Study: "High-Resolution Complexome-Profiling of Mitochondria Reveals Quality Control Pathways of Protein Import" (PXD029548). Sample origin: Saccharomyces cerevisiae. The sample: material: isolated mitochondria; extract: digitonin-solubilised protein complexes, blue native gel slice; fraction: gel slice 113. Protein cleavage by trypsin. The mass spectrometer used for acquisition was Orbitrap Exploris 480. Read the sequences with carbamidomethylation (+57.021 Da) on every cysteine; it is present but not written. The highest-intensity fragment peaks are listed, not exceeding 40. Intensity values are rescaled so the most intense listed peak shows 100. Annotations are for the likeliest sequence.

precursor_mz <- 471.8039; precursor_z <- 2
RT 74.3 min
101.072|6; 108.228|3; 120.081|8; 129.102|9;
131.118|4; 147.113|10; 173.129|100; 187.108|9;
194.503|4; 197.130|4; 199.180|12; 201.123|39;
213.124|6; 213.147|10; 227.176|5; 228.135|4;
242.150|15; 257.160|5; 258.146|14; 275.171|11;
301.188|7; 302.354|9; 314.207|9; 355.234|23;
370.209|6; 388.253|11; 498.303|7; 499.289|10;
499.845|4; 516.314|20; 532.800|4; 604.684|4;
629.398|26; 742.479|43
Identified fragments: y1 at 147.113, y2 at 275.171, y3 at 388.253, y4 at 516.314, y5 at 629.398, y6 at 742.479, b2 at 201.123, b3 at 314.207, y1-H2O at 129.102, y2-H2O at 257.160, y2-NH3 at 258.146, y4-H2O at 498.303, y4-NH3 at 499.289, a2 at 173.129, internal LL-CO at 199.180, internal LL at 227.176, internal IQ at 242.150, internal LIQ at 355.234, internal QLQ at 370.209, immonium Q at 101.072
Candidate: SLLIQLQK
Assignment confidence: firm
Other candidates: -
Mods: none; Theoretical neutral mass: 941.5910 Da; Share of listed intensity explained: 83%; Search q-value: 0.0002; Protein match: Nuclear control of ATPase protein 2 (NCA2, Q12374); Protein positions: 460-467; Taxon: Saccharomyces cerevisiae; Measured neutral mass: 941.593 Da